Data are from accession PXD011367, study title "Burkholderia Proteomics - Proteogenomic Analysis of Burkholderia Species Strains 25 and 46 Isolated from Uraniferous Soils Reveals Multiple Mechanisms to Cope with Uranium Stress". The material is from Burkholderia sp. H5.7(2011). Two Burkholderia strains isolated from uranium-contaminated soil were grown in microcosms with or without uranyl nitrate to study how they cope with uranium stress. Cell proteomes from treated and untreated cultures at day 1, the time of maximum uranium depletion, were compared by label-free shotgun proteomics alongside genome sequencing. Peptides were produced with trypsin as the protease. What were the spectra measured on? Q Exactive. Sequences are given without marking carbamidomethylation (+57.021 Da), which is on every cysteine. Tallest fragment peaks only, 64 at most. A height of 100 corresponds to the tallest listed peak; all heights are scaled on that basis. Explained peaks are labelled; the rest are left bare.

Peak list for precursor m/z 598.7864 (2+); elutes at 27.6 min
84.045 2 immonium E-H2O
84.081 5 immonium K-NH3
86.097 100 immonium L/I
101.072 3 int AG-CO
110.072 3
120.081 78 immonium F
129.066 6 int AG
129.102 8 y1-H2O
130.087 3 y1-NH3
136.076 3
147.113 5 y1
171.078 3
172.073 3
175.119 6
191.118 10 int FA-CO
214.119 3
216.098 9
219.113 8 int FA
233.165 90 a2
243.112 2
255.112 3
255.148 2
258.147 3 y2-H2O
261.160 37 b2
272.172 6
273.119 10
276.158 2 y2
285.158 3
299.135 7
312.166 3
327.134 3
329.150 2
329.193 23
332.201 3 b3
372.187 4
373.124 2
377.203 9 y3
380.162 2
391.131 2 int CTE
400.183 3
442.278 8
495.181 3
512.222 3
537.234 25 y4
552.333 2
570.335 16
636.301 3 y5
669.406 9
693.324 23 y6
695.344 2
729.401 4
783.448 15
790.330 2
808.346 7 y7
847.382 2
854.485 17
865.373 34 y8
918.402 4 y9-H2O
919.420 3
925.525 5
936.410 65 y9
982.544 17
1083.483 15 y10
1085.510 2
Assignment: IFAGDGVCTEK
Chance of being right: 0.99
Close rivals: none found
Modifications: only the fixed ones
Elemental formula: C51H81N13O18S
Theoretical neutral mass: 1195.5543 Da
Precursor mass error: +3.3 ppm
Bond coverage: 10 of 10
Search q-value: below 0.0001
Measured neutral mass: 1195.558 Da
Residues whose order the peaks leave open: none
Apparently also in the isolation window: TNGAANVQLPGR/2 at m/z 599.32, with y1 175.119, b2 216.098, b3 273.119, y3 329.193, y4 442.278, y5 570.335, y6 669.406, y7 783.448, y8 854.485, y9 925.525, y10 982.544